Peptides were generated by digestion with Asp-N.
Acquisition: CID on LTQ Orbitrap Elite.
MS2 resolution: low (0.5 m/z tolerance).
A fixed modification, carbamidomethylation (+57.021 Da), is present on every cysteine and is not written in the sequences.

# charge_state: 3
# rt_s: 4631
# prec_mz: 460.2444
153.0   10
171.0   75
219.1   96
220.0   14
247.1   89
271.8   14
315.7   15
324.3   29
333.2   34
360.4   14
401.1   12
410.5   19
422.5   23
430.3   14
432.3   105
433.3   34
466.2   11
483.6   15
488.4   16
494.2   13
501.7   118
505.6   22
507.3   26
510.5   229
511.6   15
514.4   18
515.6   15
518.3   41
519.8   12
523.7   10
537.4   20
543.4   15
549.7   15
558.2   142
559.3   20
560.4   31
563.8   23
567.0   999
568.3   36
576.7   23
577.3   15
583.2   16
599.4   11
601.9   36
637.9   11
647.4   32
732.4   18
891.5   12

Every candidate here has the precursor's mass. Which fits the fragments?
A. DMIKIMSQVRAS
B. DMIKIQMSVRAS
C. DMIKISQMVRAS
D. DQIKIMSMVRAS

Best fit: A
Matching the b and y ions to the spectrum gives 15 for A, 11 for B, 11 for C and 7 for D.

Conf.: 0.99
Interpreted peaks: y3 +RAS 333.2 | y4 +V 432.3 | y5 +Q 560.4 | y6 +S 647.4 | y6++ 324.3 | y8 +IM 891.5 | y9++ +K 510.5 | y10++ +I 567.0 | b2 +DM 247.1 | b6 732.4 | b10++ 601.9 | a2 219.1 | y9-NH3++ or y9-H2O++ 501.7 | y10-H2O++ or y10-NH3++ 558.2 | y4 isotope 433.3